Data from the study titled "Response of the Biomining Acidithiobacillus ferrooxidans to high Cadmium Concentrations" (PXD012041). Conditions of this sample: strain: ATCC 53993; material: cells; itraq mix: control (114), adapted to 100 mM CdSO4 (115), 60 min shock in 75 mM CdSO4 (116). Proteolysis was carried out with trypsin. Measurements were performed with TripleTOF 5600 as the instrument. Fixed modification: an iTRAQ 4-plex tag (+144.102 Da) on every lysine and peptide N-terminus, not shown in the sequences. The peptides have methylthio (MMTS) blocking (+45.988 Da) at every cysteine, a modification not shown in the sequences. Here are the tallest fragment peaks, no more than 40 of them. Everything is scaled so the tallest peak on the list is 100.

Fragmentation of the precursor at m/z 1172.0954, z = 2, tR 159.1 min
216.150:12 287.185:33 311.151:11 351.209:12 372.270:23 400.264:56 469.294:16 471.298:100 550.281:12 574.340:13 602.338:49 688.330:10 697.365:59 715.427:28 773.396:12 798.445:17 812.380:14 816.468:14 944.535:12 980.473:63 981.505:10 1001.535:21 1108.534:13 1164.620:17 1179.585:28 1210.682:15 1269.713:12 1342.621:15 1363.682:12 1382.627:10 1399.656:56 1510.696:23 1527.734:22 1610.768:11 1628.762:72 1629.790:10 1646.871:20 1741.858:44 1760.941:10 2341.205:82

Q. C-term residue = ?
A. Arginine, symbol R.

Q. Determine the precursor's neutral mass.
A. The calculation (m/z − 1.00728) × 2 returns 2342.176 Da.

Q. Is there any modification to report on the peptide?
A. Modifications to report: none.

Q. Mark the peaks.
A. 216.15 [b1], 287.19 [b2], 372.27 [a3], 400.26 [b3], 471.30 [b4], 602.34 [b5], 697.37 [y5], 715.43 [b6], 812.38 [y6], 816.47 [b7], 944.54 [b8], 980.47 [y8], 1001.54 [b9], 1108.53 [y9], 1164.62 [b10], 1179.59 [y10], 1342.62 [y11], 1363.68 [b12], 1382.63 [y12-NH3], 1399.66 [y12], 1510.70 [y13-NH3], 1527.73 [y13], 1610.77 [y14-H2O], 1628.76 [y14], 1629.79 [b15-NH3], 1741.86 [y15]

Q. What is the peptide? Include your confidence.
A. AALAMLTQGYAQPADFFVER 0.99